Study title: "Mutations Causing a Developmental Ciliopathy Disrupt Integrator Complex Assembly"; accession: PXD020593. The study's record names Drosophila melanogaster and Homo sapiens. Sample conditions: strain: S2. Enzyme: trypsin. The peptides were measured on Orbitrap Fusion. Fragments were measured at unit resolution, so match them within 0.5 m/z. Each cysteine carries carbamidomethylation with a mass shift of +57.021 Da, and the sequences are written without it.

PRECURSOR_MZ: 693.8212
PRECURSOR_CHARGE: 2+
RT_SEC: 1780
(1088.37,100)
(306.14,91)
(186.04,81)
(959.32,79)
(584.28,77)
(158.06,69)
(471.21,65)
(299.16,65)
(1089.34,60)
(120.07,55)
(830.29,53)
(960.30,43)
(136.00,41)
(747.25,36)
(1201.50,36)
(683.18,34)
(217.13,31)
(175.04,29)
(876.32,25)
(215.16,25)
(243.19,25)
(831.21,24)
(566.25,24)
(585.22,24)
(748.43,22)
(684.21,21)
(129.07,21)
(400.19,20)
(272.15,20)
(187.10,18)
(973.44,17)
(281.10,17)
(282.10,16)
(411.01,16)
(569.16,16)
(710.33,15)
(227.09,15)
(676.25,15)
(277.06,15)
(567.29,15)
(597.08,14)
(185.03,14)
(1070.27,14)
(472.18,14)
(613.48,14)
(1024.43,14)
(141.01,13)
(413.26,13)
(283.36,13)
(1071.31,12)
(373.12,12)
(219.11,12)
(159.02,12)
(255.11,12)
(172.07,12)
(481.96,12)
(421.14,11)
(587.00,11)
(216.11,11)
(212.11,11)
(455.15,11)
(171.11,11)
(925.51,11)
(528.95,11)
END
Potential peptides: {"NALEEFVYDMR": 0.99}
Mods: none
Molecular formula: C61H91N15O20S
Calculated monoisotopic mass: 1385.6286 Da
Mass error: -0.5 ppm
Explained intensity: 58%
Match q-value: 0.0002
Protein's organism: Drosophila melanogaster
Precursor neutral mass: 1385.628 Da
Assigned peaks: 175.04 y1, 306.14 y2, 421.14 y3, 584.28 y4, 683.18 y5, 830.29 y6, 959.32 y7, 1088.37 y8, 1201.50 y9, 186.04 b2, 299.16 b3, 281.10 b3-H2O, 158.06 a2, 400.19 a4, 676.25 a6, 120.07 imm. F, 136.00 imm. Y, 585.22 y4 13C, 831.21 y6 13C, 960.30 y7 13C, 1089.34 y8 13C